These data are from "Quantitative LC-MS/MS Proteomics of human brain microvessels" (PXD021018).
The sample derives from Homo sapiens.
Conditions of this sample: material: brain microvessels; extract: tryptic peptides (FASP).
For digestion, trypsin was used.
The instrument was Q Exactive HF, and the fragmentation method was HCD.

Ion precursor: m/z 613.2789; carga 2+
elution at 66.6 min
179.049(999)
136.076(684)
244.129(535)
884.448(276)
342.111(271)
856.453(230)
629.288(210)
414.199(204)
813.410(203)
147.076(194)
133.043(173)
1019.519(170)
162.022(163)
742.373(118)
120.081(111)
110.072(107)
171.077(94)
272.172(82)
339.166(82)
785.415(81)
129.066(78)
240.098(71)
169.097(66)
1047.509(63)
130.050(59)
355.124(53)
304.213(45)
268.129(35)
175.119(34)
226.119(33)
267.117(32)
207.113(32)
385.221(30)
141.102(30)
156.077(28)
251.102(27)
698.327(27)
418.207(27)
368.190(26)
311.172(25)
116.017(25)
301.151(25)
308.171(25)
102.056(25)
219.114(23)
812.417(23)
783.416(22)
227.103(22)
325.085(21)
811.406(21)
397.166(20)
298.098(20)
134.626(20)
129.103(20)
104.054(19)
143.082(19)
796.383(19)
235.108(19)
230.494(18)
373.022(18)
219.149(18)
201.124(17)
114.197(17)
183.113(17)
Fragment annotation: 179.049 y(1), 342.111 y(2), 385.221 b(3), 629.288 b(5), 742.373 b(6), 813.410 b(7), 884.448 b(8), 1047.509 b(9), 368.190 b(3)-NH3, 796.383 b(7)-NH3, 785.415 a(7), 856.453 a(8), 1019.519 a(9), 143.082 internal-AA, 207.113 internal-AY-CO, 235.108 internal-AY, 102.056 imm(E), 133.043 imm(C(cam)), 136.076 imm(Y)
ID: RLDEDLAAYC[Carbamidomethyl] (confidence 99%)
Precursor mass error: -1.0 ppm
Intensity explained: 58%
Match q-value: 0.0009
Protein: 2',3'-cyclic-nucleotide 3'-phosphodiesterase (CNP, P09543)
Protein positions: 102-111
Species: Homo sapiens
Observed mass: 1224.543 Da
Specificity: one end was not made by the enzyme
Order not fixed by the main ion series: R1-D3, E4-D5